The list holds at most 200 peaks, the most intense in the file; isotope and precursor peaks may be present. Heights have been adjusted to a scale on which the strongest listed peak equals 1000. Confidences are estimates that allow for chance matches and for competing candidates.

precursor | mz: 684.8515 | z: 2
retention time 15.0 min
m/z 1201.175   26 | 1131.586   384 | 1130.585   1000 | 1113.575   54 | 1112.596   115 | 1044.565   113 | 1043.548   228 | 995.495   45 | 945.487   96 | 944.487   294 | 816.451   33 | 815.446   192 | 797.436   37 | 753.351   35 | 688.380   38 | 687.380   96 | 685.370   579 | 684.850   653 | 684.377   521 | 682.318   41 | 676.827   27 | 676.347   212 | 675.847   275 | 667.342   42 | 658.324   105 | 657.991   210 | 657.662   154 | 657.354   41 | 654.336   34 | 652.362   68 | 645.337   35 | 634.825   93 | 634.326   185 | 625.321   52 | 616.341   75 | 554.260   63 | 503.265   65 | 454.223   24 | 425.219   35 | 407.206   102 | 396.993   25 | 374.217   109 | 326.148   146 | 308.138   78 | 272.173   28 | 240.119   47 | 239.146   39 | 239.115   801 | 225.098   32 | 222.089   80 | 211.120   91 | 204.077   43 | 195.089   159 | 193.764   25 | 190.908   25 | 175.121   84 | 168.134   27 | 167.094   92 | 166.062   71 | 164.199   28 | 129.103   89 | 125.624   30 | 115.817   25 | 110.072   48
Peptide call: THSVEQALEAQR
Chance of being right: 0.99
Elemental formula: C56H93N19O21
Theoretical neutral mass: 1367.6793 Da
Error: +6.6 ppm
From protein: Thiamine-phosphate synthase (thiE, A0A1M6JLT5)
Peak assignments:
y(10) 1130.585
b(2) 239.115
precursor++ 684.850
y(10) 13C 1131.586
y(8) 944.487
precursor-H2O++ 675.847
y(9) 1043.548
precursor-H2O++ 13C 676.347
y(7) 815.446
y(11)++ 634.326
b(3) 326.148
y(3) 374.217
b(4)-H2O 407.206
y(8) 13C 945.487
y(6) 687.380
y(11)++ 13C 634.825
a(2) 211.120
y(1) 175.121
b(3)-H2O 308.138
y(5) 616.341
y(4) 503.265
b(5) 554.260
y(10)-NH3 1113.575
y(11)-H2O++ 625.321
immonium H 110.072
b(2) 13C 240.119
b(9) 995.495
b(6) 682.318
y(6) 13C 688.380
y(7)-H2O 797.436
b(4) 425.219
b(7) 753.351
y(7) 13C 816.451
HS internal 225.098

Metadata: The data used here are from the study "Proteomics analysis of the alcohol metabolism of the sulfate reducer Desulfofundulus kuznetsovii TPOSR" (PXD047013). The specimen is from Desulfofundulus sp. TPOSR. Digestion protease: trypsin. MS2 spectra: HCD, acquired on Orbitrap Exploris 480.